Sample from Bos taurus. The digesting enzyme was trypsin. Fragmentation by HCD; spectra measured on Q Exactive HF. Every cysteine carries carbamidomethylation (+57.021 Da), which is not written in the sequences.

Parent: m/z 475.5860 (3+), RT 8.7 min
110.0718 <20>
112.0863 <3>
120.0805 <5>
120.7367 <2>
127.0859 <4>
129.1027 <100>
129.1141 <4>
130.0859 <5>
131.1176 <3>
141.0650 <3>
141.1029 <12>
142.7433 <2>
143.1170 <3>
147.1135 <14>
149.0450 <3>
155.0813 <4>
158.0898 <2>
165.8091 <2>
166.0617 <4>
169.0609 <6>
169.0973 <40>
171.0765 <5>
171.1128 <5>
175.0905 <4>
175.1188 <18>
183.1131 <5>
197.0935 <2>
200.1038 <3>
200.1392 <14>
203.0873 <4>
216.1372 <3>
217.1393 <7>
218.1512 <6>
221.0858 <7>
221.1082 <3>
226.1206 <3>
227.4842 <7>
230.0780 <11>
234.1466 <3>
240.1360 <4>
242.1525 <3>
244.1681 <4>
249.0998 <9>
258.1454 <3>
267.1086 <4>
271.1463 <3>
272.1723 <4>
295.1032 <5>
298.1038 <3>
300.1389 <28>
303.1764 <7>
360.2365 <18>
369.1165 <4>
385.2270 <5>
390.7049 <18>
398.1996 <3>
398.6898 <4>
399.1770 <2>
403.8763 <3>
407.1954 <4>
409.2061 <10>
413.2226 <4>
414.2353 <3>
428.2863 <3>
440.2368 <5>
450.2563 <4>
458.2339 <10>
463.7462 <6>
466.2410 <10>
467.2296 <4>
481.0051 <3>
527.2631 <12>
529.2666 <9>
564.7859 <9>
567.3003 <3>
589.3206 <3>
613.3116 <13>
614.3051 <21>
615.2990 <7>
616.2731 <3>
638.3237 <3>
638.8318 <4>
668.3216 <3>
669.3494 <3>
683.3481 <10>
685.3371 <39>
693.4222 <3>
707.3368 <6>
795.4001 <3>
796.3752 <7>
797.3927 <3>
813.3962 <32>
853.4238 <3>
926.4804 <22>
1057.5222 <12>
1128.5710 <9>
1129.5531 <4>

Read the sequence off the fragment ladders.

The 3+ precursor at m/z 475.5860 corresponds to a neutral mass of 1423.736 Da.

y series from the C-terminal end, starting value H2O + H+ (19.018):
y1 175.1188: +156.1010 = R
y2 303.1764: +128.0576 = Q
y3 440.2368: +137.0604 = H
y4 527.2631: +87.0263 = S
y5 614.3051: +87.0420 = S
y6 685.3371: +71.0320 = A
y7 813.3962: +128.0591 = Q
y8 926.4804: +113.0842 = L/I
y9 1057.5222: +131.0418 = M
y10 1128.5710: +71.0488 = A
Subtracting the last y ion from MH+: 296.17 = a gap, left open

From these steps alone: <gap 296.17>AMLQASSHQR. I and L are not distinguished.

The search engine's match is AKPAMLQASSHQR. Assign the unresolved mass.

296.17 = AKP (calculated 296.185)
Its calculated mass is 1423.735 Da, and the precursor gives 1423.736.

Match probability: 0.99
Marked peaks: 685.3371 [y6+], 813.3962 [y7+], 300.1389 [internal-PAM], 926.4804 [y8+], 614.3051 [y5+], 110.0718 [imm H], 175.1188 [y1+], 200.1392 [b2+], 613.3116 [y11++], 527.2631 [y4+], 1057.5222 [y9+], 409.2061 [y11+++], 529.2666 [y9++], 1128.5710 [y10+], 564.7859 [y10++], 303.1764 [y2+], 796.3752 [y7-NH3+], 463.7462 [y8++], 183.1131 [b2-NH3+], 440.2368 [y3+], 129.1141 [imm R], 407.1954 [y7++], 398.6898 [y7-NH3++], 413.2226 [internal-PAML], 668.3216 [y6-NH3+], 398.1996 [y7-H2O++], 112.0863 [imm R-NH3], 795.4001 [y7-H2O+], 158.0898 [y1-NH3+]